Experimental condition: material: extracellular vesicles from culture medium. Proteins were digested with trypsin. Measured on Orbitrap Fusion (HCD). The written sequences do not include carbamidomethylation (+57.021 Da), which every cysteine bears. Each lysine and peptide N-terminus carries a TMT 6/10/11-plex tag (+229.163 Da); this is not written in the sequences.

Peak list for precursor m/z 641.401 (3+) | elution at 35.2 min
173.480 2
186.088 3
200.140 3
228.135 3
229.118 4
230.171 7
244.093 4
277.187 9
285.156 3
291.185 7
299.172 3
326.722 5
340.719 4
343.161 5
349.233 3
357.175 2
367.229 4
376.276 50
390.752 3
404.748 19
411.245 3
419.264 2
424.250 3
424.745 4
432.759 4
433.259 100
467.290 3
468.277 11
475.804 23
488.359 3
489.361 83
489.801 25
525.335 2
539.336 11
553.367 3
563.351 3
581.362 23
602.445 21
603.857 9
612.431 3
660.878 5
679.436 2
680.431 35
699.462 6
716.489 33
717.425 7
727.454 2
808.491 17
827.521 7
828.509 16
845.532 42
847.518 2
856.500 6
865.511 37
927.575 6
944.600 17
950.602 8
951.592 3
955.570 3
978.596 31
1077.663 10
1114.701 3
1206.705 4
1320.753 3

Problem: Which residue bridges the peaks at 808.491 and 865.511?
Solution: The difference is 57.020, which corresponds to glycine (G), residue mass 57.021.

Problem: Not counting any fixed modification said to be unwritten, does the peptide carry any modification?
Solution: Negative.

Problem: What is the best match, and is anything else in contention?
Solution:
1. HTLVQGLVENLLK (very strong)

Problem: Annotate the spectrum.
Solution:
186.088 QG internal
200.140 VQ-CO internal
228.135 VQ internal
229.118 VE internal
230.171 tag ion
244.093 EN internal
285.156 VQG internal
291.185 b3 2+
299.172 QGL internal
340.719 b4 2+
343.161 VEN internal
357.175 ENL internal
367.229 b1
376.276 y1
404.748 b5 2+
424.250 b6-H2O 2+
424.745 b6-NH3 2+
433.259 b6 2+
468.277 b2
489.361 y2
489.801 b7 2+
539.336 b8 2+
553.367 a3
563.351 b3-H2O
581.362 b3
602.445 y3
603.857 b9 2+
660.878 b10 2+
680.431 b4
699.462 y4-NH3
716.489 y4
717.425 b11 2+
808.491 b5
827.521 y5-H2O
828.509 y5-NH3
845.532 y5
865.511 b6
927.575 y6-NH3
944.600 y6
950.602 a7
978.596 b7
1077.663 b8
1114.701 y8
1206.705 b9
1320.753 b10

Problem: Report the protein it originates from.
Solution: L-amino acid oxidase catalytic subunit M[alpha] (LAO1, O04923), residues 119 to 131 (shared; other genes: 1).